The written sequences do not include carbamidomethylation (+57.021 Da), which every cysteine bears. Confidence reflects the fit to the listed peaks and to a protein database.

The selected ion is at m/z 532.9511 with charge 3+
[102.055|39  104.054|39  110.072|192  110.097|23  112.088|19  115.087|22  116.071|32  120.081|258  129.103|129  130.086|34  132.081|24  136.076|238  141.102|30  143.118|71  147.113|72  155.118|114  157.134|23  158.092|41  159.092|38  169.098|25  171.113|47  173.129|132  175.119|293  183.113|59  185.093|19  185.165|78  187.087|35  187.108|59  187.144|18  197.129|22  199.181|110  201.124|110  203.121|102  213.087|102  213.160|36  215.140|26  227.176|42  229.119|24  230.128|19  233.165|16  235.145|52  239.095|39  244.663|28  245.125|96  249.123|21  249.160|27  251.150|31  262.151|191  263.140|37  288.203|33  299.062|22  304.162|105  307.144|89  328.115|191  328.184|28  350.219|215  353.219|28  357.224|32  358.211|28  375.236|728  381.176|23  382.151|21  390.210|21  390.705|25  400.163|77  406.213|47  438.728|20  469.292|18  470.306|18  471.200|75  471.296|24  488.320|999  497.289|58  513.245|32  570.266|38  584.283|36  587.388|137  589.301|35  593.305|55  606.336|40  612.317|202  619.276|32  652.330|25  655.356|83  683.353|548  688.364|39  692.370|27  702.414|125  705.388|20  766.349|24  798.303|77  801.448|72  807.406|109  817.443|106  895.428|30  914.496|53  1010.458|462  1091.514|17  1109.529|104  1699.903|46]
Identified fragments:
y1 175.119
y2 262.151
y3 375.236
y4 488.320
y4^2 244.663
y5 587.388
y6 702.414
y7 817.443
y8 914.496
b2 213.160
b3 350.219
b4 497.289
b5 612.317
b6 683.353
b7^2 390.705
b8 895.428
b9 1010.458
b10 1109.529
y1-NH3 158.092
y2-NH3 245.125
y3-H2O 357.224
y3-NH3 358.211
y4-H2O 470.306
y4-NH3 471.296
b10-H2O 1091.514
a2 185.165
a4 469.292
a6 655.356
internal-AP-CO 141.102
internal-AP 169.098
internal-IS-CO 173.129
internal-IS-H2O 183.113
internal-PD-CO 185.093
internal-II-CO 199.181
internal-IS 201.124
internal-PD 213.087
internal-II 227.176
internal-IH 251.150
internal-PDD 328.115
internal-HFD 400.163
internal-HFDA 471.200
internal-IHFD 513.245
imm(H) 110.072
imm(R-NH3) 112.088
imm(F) 120.081
Best candidate: VIHFDAPDDVIISR
Estimated confidence: high
Alternatives: -
Calculated mass: 1595.8308 Da
Mass error: +0.4 ppm
Explained intensity: 71%
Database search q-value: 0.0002
Protein match: Adenylate kinase, putative (Tb10.70.5150, Q38BZ2)
Species: Trypanosoma brucei
Neutral mass: 1595.831 Da
Order taken from the database: V1-I2

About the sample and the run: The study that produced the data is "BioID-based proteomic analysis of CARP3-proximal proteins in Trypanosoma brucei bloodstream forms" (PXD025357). The sample originates from Trypanosoma brucei. Sample details: material: cells; time: bloodstream form. The protein sample was treated with trypsin for digestion. Mass spectrometer used: Q Exactive. Fragment peaks have been charge-reduced to 1+ wherever their charge could be determined.